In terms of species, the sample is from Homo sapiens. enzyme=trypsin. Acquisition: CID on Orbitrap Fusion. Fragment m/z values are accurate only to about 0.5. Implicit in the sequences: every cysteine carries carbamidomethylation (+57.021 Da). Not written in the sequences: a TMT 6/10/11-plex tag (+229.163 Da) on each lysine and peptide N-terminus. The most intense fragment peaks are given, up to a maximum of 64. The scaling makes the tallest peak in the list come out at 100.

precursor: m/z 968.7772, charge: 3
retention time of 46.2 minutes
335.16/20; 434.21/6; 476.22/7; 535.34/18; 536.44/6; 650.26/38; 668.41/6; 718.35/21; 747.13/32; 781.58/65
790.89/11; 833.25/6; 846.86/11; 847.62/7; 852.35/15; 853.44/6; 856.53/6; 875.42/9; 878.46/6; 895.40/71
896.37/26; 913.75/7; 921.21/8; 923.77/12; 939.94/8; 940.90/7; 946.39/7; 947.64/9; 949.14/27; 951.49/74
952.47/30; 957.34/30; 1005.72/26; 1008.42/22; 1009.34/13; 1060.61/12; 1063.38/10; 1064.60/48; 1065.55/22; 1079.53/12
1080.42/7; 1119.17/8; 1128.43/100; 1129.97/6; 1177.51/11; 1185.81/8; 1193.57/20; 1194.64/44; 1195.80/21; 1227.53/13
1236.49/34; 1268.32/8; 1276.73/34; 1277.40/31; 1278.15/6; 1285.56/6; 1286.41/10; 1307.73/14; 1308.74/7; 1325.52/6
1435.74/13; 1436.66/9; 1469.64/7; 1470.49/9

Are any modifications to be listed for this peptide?
No, nothing to report.

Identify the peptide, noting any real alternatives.
DCYLAVIENQGSMDALNMDTVCR (prob. 99%)

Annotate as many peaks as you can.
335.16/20 [y2]; 434.21/6 [y3]; 476.22/7 [none]; 535.34/18 [y4]; 536.44/6 [y4 iso1]; 650.26/38 [y5]; 668.41/6 [b3]; 718.35/21 [b10 2+]; 747.13/32 [b11 2+]; 781.58/65 [none]
790.89/11 [none]; 833.25/6 [none]; 846.86/11 [b13-H2O 2+]; 847.62/7 [none]; 852.35/15 [b5]; 853.44/6 [b5 iso1]; 856.53/6 [none]; 875.42/9 [none]; 878.46/6 [y7-NH3]; 895.40/71 [y7]
896.37/26 [y7 iso1]; 913.75/7 [b14 2+]; 921.21/8 [y16 2+]; 923.77/12 [none]; 939.94/8 [b15-H2O 2+]; 940.90/7 [none]; 946.39/7 [none]; 947.64/9 [none]; 949.14/27 [b15 2+]; 951.49/74 [b6]
952.47/30 [b6 iso1]; 957.34/30 [none]; 1005.72/26 [b16 2+]; 1008.42/22 [y8]; 1009.34/13 [y8 iso1]; 1060.61/12 [none]; 1063.38/10 [none]; 1064.60/48 [b7]; 1065.55/22 [b7 iso1]; 1079.53/12 [y9]
1080.42/7 [y9 iso1]; 1119.17/8 [none]; 1128.43/100 [b18 2+]; 1129.97/6 [none]; 1177.51/11 [y10-NH3]; 1185.81/8 [b19 2+]; 1193.57/20 [b8]; 1194.64/44 [y10]; 1195.80/21 [y10 iso1]; 1227.53/13 [none]
1236.49/34 [b20 2+]; 1268.32/8 [none]; 1276.73/34 [b21-H2O 2+]; 1277.40/31 [none]; 1278.15/6 [none]; 1285.56/6 [b21 2+]; 1286.41/10 [none]; 1307.73/14 [b9]; 1308.74/7 [b9 iso1]; 1325.52/6 [y11]
1435.74/13 [b10]; 1436.66/9 [b10 iso1]; 1469.64/7 [y13]; 1470.49/9 [none]

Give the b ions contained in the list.
b3, b5, b6, b7, b8, b9, b10, b11, b14, b15, b16, b18, b19, b20 and b21.

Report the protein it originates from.
DDB1- and CUL4-associated factor 1 (DCAF1, Q9Y4B6), residues 1363 to 1385.